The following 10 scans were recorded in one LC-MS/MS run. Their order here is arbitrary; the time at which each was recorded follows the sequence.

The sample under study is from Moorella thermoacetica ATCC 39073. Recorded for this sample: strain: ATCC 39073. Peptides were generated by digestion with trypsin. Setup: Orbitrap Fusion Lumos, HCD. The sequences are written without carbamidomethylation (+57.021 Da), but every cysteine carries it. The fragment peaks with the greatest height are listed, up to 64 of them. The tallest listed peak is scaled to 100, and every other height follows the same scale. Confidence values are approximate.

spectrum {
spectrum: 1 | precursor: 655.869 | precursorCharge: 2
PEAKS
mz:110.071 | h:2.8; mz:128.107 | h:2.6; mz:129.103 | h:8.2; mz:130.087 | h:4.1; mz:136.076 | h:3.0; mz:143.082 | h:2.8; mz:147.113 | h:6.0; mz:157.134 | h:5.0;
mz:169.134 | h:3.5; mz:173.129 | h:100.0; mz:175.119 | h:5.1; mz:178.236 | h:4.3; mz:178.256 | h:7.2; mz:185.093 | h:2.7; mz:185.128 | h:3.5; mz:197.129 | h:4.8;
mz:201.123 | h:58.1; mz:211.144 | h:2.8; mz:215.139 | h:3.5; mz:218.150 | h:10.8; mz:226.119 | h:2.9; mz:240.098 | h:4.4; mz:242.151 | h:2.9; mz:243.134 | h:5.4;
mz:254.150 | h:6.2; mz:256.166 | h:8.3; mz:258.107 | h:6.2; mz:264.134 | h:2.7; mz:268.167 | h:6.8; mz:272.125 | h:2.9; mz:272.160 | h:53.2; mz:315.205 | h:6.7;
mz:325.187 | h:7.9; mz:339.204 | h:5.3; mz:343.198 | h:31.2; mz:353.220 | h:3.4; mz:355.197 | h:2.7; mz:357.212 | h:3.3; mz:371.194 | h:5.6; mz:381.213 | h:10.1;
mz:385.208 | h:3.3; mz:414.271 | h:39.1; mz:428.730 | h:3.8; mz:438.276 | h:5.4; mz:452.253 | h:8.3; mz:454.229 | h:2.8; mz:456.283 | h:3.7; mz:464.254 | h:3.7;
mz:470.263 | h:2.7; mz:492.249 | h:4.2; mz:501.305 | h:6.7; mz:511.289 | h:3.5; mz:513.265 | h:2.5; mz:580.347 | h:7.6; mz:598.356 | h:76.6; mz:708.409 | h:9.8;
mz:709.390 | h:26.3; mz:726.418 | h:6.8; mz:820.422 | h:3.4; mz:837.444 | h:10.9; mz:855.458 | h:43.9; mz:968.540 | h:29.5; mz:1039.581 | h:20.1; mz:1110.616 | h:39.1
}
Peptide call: TVAAIEQPSPVAK (prob. 99%)
Fragment matches:
129.10  y(1)-H2O
130.09  y(1)-NH3
143.08  internal AA
147.11  y(1)
157.13  internal AI-CO
169.13  internal PV-CO
173.13  a(2)
185.09  internal PS
185.13  internal AI
197.13  internal PV
201.12  b(2)
215.14  internal IE-CO
218.15  y(2)
226.12  internal QP
240.10  internal EQ-H2O
242.15  internal VAA
243.13  internal IE
254.15  b(3)-H2O
256.17  internal AAI
258.11  internal EQ
268.17  internal PVA
272.16  b(3)
315.21  a(4)
325.19  b(4)-H2O
343.20  b(4)
355.20  y(7)-NH3++
371.19  internal IEQ
381.21  internal PSPV
385.21  internal AAIE
414.27  y(4)
438.28  b(5)-H2O
452.25  internal PSPVA
456.28  b(5)
501.31  y(5)
511.29  y(10)-H2O++
580.35  y(6)-H2O
598.36  y(6)
708.41  y(7)-H2O
709.39  y(7)-NH3
726.42  y(7)
837.44  y(8)-H2O
855.46  y(8)
968.54  y(9)
1039.58  y(10)
1110.62  y(11)
Elution time: 30.5 minutes

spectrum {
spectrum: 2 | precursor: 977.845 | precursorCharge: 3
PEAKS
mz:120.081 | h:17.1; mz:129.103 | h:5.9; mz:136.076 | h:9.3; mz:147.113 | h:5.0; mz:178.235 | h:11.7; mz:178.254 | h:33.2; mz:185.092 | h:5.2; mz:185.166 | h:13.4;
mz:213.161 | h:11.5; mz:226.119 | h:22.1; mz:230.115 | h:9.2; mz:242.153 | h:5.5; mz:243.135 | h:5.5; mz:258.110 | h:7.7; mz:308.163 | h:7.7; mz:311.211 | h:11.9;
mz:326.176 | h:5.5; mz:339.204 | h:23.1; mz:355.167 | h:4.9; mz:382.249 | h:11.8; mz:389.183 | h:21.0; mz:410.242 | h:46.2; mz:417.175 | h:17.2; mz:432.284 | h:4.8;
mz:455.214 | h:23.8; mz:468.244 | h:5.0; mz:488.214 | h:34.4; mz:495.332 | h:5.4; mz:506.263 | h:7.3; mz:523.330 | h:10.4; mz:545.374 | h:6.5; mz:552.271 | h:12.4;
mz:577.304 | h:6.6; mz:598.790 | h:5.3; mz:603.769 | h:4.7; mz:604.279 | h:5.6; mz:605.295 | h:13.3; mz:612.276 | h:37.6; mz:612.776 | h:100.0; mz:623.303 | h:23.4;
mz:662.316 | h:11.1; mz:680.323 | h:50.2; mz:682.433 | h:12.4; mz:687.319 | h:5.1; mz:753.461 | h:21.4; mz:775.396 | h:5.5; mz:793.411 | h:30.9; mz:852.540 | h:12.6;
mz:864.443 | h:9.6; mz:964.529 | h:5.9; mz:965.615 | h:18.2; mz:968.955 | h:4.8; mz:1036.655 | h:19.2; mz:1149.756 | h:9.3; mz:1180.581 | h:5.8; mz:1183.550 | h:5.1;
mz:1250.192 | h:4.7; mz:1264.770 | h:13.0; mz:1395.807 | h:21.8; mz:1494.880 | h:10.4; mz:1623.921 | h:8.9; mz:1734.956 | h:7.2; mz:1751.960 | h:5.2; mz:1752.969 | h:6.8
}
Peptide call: QTGFAMLSSASVQEVMDLALVAHLATLK (prob. 90%)
Fragment matches:
120.08  Imm-F
129.10  y(1)-H2O
147.11  y(1)
230.12  b(2)
417.18  b(4)-NH3
432.28  y(4)
488.21  b(5)-NH3
545.37  y(5)
682.43  y(6)
753.46  y(7)
852.54  y(8)
965.62  y(9)
1036.66  y(10)
1149.76  y(11)
1180.58  b(12)
1264.77  y(12)
1395.81  y(13)
1494.88  y(14)
1623.92  y(15)
1734.96  y(16)-NH3
1751.96  y(16)
1752.97  y(16) M+1
Elution time: 109.9 minutes

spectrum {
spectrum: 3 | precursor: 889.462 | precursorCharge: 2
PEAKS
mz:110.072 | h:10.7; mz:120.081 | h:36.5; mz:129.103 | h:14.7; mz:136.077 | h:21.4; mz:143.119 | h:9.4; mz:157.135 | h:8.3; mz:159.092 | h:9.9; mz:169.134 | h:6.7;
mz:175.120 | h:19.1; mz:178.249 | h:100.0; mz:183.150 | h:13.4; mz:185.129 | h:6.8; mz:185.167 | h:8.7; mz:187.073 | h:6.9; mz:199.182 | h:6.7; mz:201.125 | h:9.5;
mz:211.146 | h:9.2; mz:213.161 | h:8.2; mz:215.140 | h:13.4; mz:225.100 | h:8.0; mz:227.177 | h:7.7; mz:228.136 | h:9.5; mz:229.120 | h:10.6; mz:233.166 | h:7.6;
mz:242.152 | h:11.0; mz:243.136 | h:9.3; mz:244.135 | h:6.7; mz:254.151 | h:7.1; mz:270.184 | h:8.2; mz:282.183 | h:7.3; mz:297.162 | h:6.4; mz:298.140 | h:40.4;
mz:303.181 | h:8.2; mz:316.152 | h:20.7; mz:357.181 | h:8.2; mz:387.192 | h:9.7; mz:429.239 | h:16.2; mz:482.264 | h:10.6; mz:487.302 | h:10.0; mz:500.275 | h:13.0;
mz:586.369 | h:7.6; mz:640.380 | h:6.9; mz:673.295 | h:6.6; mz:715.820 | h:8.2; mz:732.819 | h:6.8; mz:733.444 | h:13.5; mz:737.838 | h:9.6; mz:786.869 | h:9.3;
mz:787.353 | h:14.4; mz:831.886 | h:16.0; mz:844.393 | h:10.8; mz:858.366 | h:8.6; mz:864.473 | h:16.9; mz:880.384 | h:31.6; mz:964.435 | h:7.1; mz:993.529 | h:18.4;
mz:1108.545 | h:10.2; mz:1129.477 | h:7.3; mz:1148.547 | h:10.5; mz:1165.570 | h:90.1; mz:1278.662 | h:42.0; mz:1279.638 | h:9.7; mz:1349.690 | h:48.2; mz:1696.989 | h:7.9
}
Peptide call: DSLIAIGDEMFVALQR (prob. 99%)
Fragment matches:
120.08  Imm-F
157.14  internal IA-CO
175.12  y(1)
185.13  internal IA
199.18  internal LI-CO
201.13  internal SL
227.18  internal LI
242.15  internal LQ
298.14  b(3)-H2O
303.18  y(2)
316.15  b(3)
357.18  internal AIGD
429.24  b(4)
482.26  b(5)-H2O
487.30  y(4)
500.28  b(5)
586.37  y(5)
733.44  y(6)
864.47  y(7)
993.53  y(8)
1108.55  y(9)
1148.55  y(10)-NH3
1165.57  y(10)
1278.66  y(11)
1349.69  y(12)
Elution time: 109.0 minutes

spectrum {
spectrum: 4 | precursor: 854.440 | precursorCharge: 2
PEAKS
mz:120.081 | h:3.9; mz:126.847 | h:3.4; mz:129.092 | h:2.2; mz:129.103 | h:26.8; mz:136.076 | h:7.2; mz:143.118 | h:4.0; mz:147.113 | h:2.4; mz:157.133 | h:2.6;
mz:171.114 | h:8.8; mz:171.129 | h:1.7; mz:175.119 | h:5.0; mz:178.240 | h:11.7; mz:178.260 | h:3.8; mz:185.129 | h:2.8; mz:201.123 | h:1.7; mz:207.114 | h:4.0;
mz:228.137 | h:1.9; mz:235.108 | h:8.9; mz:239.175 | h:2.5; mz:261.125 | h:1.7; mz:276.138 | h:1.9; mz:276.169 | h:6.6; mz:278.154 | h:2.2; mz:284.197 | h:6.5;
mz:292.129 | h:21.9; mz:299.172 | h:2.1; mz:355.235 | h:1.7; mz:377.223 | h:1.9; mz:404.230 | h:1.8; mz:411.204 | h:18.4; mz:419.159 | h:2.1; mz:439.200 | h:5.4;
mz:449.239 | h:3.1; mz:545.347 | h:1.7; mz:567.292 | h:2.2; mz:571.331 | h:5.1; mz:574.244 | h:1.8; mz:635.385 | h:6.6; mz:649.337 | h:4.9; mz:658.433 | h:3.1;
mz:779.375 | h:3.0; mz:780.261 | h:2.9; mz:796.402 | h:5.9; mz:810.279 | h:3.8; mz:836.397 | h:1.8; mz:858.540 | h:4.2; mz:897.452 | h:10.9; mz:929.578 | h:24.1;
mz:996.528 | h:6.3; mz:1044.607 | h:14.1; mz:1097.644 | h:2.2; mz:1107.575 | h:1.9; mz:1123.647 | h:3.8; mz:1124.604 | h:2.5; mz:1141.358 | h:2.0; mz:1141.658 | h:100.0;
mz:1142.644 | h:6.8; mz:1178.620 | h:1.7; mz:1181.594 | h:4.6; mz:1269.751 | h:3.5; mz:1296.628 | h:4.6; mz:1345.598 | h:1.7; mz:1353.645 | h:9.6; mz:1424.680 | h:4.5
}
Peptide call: VALAGDGQVTFGNTVMK (prob. 99%)
Fragment matches:
120.08  Imm-F
129.10  y(1)-H2O
143.12  a(2)
147.11  y(1)
171.11  b(2)
261.13  y(2)-NH3
278.15  y(2)
284.20  b(3)
355.24  b(4)
377.22  y(3)
649.34  y(6)
779.38  y(7)-NH3
796.40  y(7)
897.45  y(8)
996.53  y(9)
1181.59  y(11)
1296.63  y(12)
1353.65  y(13)
1424.68  y(14)
Elution time: 71.6 minutes

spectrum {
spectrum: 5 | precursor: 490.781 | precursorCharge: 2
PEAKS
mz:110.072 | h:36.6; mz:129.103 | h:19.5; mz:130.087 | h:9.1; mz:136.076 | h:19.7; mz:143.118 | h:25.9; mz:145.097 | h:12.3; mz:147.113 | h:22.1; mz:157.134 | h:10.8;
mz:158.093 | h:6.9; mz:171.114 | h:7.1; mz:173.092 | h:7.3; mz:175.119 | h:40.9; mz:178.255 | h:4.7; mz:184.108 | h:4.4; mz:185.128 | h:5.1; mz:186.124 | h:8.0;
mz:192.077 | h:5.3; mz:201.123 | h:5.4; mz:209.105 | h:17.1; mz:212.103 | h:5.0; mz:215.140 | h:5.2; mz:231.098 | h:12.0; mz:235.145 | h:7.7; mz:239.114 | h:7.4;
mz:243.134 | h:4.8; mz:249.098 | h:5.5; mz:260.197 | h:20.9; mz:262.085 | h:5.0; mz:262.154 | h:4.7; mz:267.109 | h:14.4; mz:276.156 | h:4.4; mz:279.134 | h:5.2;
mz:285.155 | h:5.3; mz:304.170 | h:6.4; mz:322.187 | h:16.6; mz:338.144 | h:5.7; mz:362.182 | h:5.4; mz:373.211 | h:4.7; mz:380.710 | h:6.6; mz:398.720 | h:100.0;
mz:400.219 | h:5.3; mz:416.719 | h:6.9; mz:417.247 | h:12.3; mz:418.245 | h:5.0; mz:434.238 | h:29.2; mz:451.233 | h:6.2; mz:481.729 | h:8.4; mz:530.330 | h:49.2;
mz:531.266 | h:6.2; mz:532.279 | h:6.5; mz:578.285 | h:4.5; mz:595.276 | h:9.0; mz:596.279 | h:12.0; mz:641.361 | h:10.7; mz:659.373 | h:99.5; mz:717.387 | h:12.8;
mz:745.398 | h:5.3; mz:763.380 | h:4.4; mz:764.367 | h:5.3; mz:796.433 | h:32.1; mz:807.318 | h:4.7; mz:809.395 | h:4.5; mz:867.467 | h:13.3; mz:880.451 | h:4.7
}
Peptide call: IAHEILER (prob. 99%)
Fragment matches:
110.07  Imm-H
157.13  a(2)
158.09  y(1)-NH3
175.12  y(1)
185.13  b(2)
209.11  internal AH
215.14  internal EI-CO
239.11  internal HE-CO
243.13  internal EI
249.10  internal HE-H2O
267.11  internal HE
322.19  b(3)
338.14  internal AHE
398.72  y(6)++
400.22  y(3)-NH3
417.25  y(3)
434.24  y(7)++
451.23  b(4)
530.33  y(4)
641.36  y(5)-H2O
659.37  y(5)
796.43  y(6)
867.47  y(7)
Elution time: 17.9 minutes

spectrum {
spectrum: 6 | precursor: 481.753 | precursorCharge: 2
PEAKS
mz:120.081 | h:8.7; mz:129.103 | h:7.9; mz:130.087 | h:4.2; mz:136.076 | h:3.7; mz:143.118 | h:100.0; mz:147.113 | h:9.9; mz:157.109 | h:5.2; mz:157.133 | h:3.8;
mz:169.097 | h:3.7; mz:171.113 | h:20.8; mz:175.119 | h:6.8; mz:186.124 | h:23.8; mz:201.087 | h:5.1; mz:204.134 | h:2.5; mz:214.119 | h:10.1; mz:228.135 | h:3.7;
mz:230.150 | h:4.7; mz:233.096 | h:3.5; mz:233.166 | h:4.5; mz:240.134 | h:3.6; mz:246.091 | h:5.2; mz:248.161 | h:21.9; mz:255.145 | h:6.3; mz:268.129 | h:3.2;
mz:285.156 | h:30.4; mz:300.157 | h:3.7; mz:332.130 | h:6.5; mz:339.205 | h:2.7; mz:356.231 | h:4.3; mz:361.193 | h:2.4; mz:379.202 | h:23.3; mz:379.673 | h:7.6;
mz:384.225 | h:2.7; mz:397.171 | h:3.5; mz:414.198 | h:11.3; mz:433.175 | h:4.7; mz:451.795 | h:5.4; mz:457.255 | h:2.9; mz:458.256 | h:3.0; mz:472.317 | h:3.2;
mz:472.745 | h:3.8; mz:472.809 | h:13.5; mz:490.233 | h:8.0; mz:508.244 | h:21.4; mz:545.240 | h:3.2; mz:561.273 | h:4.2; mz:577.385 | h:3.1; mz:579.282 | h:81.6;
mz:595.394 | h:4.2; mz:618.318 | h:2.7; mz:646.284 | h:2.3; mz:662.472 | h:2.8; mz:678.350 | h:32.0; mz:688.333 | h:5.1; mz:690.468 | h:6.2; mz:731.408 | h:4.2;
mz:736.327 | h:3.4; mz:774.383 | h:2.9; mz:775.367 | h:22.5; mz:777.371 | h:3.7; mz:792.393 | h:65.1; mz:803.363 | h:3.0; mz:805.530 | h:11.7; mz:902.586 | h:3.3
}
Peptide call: GLNVAEMTK (prob. 99%)
Fragment matches:
129.10  y(1)-H2O
130.09  y(1)-NH3
143.12  a(2)
147.11  y(1)
171.11  b(2)
186.12  internal NV-CO
201.09  internal AE
214.12  internal NV
228.14  internal LN
230.15  y(2)-H2O
233.10  internal MT
248.16  y(2)
268.13  b(3)-NH3
285.16  b(3)
300.16  internal VAE
332.13  internal AEM
356.23  a(4)
361.19  y(3)-H2O
379.20  y(3)
384.23  b(4)
414.20  internal NVAE
433.18  internal AEMT
472.75  precursor-H2O++
490.23  y(4)-H2O
508.24  y(4)
561.27  y(5)-H2O
579.28  y(5)
678.35  y(6)
774.38  y(7)-H2O
775.37  y(7)-NH3
792.39  y(7)
Probable second peptide in the scan: RPLPLLPR [z=2] - y(1) 175.12, b(5) 577.39, y(5) 595.39, b(6) 690.47, y(7) 805.53
Elution time: 36.0 minutes

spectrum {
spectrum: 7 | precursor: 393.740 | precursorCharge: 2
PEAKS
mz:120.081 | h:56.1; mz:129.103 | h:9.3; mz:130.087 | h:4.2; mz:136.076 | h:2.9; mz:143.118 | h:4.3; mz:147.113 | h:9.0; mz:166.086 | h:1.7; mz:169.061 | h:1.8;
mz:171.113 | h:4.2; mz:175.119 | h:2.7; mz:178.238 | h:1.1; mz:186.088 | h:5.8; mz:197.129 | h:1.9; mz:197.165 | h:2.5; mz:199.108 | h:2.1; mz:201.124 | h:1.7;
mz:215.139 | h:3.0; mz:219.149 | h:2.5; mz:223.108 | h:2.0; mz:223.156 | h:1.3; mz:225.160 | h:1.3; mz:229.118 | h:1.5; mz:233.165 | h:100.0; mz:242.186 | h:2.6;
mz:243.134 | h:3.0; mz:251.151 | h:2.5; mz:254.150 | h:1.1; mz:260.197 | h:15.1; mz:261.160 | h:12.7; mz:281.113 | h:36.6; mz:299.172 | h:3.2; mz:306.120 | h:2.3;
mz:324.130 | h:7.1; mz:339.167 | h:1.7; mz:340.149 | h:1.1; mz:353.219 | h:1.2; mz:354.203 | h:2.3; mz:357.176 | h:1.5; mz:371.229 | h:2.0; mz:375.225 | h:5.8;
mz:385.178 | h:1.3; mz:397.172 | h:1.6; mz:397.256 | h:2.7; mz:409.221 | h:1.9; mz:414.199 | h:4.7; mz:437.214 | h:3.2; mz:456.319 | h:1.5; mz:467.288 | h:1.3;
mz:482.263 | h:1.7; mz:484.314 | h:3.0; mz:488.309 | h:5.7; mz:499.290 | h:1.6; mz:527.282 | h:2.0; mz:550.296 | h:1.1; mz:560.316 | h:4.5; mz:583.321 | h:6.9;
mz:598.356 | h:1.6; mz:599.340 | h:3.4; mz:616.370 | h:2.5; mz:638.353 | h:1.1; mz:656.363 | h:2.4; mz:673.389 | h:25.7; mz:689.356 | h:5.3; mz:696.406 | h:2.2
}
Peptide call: LGQLDLK (prob. 99%)
Fragment matches:
129.10  y(1)-H2O
130.09  y(1)-NH3
143.12  a(2)
147.11  y(1)
171.11  b(2)
260.20  y(2)
299.17  b(3)
357.18  internal QLD
375.23  y(3)
414.20  internal GQLD
488.31  y(4)
499.29  a(5)
527.28  b(5)
598.36  y(5)-H2O
599.34  y(5)-NH3
616.37  y(5)
656.36  y(6)-NH3
673.39  y(6)
Probable second peptide in the scan: KLELLGEHLK [z=3] - b(2) 242.19, b(3) 371.23, y(3) 397.26, b(4) 484.31, y(5) 583.32, y(6) 696.41
Elution time: 34.4 minutes

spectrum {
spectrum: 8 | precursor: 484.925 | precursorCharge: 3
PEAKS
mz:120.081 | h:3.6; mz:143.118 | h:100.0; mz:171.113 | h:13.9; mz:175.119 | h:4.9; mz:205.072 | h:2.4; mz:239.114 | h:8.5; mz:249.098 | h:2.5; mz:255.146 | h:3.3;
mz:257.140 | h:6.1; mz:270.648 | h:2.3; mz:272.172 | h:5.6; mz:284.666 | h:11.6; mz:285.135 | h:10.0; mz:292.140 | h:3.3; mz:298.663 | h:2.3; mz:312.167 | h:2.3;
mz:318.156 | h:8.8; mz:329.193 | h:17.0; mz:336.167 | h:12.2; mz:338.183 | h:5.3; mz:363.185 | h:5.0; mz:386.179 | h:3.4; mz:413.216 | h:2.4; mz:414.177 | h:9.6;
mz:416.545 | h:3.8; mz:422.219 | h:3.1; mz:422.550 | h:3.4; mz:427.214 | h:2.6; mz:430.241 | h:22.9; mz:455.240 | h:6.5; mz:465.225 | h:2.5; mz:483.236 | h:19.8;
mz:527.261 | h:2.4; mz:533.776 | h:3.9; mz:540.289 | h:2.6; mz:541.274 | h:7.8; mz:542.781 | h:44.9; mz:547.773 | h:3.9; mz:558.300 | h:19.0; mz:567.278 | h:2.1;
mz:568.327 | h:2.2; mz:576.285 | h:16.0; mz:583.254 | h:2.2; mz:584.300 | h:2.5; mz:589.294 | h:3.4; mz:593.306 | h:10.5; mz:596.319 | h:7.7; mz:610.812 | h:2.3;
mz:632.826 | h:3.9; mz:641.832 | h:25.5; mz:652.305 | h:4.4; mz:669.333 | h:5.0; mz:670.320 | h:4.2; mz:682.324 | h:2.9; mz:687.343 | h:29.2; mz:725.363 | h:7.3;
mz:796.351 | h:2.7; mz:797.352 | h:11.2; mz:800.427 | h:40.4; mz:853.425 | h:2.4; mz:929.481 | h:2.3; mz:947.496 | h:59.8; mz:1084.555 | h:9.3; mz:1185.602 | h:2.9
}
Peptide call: GIPTHFIEQTGPR (prob. 99%)
Fragment matches:
120.08  Imm-F
143.12  a(2)
171.11  b(2)
175.12  y(1)
239.11  internal TH
255.15  y(2)-NH3
257.14  internal HF-CO
270.65  y(5)-H2O++
272.17  y(2)
285.14  internal HF
312.17  y(3)-NH3
318.16  internal PTH-H2O
329.19  y(3)
336.17  internal PTH
413.22  y(4)-NH3
430.24  y(4)
483.24  internal PTHF
527.26  internal HFIE
533.78  y(9)-H2O++
540.29  y(5)-H2O
541.27  y(5)-NH3
542.78  y(9)++
558.30  y(5)
584.30  y(10)-H2O++
593.31  y(10)++
596.32  internal PTHFI
632.83  y(11)-H2O++
641.83  y(11)++
669.33  y(6)-H2O
670.32  y(6)-NH3
687.34  y(6)
725.36  internal PTHFIE
800.43  y(7)
929.48  y(8)-H2O
947.50  y(8)
1084.56  y(9)
1185.60  y(10)
Elution time: 41.2 minutes

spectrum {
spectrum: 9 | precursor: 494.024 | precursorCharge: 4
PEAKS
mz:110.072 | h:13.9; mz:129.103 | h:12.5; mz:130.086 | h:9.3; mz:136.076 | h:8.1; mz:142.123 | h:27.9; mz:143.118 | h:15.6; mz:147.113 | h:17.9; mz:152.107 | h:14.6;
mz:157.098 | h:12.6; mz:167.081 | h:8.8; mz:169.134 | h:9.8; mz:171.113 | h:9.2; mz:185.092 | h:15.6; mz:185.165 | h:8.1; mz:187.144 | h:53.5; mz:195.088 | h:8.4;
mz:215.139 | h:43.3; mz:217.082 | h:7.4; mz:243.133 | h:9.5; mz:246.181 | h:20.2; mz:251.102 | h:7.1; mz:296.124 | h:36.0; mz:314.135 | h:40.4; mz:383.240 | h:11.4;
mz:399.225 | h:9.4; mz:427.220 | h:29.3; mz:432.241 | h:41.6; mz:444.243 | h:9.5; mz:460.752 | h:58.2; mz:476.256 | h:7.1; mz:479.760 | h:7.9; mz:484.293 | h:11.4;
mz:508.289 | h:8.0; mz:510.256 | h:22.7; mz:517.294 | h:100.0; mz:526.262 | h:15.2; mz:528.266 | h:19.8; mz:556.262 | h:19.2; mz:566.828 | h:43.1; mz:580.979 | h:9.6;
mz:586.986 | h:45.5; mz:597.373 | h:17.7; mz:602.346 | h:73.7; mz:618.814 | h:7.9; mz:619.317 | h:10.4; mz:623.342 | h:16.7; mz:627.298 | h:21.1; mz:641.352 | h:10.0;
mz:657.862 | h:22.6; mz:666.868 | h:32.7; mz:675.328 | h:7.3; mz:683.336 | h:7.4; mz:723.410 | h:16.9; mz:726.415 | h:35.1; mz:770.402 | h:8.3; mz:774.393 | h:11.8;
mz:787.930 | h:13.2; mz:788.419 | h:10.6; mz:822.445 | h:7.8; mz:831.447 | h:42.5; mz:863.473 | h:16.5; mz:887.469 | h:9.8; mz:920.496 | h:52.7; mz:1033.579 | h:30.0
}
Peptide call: LTPSELEAVLGHELTHVK (prob. 99%)
Fragment matches:
110.07  Imm-H
129.10  y(1)-H2O
130.09  y(1)-NH3
143.12  internal AV-CO
147.11  y(1)
157.10  internal PS-CO
167.08  internal PS-H2O
171.11  internal AV
185.09  internal PS
187.14  a(2)
195.09  internal GH
215.14  b(2)
217.08  internal SE
243.13  internal EL
246.18  y(2)
296.12  internal PSE-H2O
314.14  internal PSE
383.24  y(3)
399.23  b(4)
427.22  internal PSEL
432.24  y(7)++
460.75  y(8)++
484.29  y(4)
508.29  y(9)-H2O++
510.26  b(5)-H2O
517.29  y(9)++
528.27  b(5)
556.26  internal PSELE
566.83  y(10)++
586.99  y(16)+++
597.37  y(5)
602.35  y(11)++
623.34  b(6)-H2O
627.30  internal PSELEA
641.35  b(6)
657.86  y(12)-H2O++
666.87  y(12)++
723.41  y(13)++
726.42  y(6)
787.93  y(14)++
822.45  y(15)-H2O++
831.45  y(15)++
863.47  y(7)
920.50  y(8)
1033.58  y(9)
Elution time: 91.4 minutes

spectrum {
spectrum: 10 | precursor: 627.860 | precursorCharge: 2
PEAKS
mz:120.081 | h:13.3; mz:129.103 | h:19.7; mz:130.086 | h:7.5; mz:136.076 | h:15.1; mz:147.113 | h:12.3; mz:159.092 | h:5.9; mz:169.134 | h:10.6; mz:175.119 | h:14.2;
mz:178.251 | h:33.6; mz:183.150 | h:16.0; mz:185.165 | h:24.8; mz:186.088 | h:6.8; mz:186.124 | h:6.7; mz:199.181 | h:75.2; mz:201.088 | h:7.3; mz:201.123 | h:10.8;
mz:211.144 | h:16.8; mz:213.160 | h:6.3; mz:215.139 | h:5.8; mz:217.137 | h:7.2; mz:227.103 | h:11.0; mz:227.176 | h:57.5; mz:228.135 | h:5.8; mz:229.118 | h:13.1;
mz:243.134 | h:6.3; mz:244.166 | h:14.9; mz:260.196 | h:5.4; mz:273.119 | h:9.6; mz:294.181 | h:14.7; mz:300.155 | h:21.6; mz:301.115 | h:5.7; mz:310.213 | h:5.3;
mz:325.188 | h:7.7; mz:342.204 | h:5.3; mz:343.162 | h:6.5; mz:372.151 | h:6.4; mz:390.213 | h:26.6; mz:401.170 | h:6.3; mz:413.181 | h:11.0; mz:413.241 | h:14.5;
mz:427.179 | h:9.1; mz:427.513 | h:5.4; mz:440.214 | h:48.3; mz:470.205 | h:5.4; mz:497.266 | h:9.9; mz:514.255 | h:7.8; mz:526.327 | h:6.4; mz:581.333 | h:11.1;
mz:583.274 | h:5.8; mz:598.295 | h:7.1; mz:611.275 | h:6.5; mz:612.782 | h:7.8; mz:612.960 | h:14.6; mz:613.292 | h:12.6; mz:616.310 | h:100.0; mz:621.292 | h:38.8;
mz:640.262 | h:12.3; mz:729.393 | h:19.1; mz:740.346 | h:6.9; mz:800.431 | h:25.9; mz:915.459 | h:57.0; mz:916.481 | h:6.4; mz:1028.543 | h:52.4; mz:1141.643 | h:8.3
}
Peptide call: ILIDALPEWGK (prob. 99%)
Fragment matches:
129.10  y(1)-H2O
130.09  y(1)-NH3
147.11  y(1)
159.09  Imm-W
183.15  internal LP-CO
186.12  y(2)-H2O
199.18  a(2)
201.12  internal ID-CO
211.14  internal LP
227.10  internal PE
227.18  b(2)
229.12  internal ID
300.16  internal IDA
342.20  internal LID
390.21  y(3)
413.18  internal PEW
413.24  internal LIDA
470.21  internal PEWG
526.33  b(5)
598.30  y(5)-H2O
616.31  y(5)
729.39  y(6)
800.43  y(7)
915.46  y(8)
1028.54  y(9)
Elution time: 92.8 minutes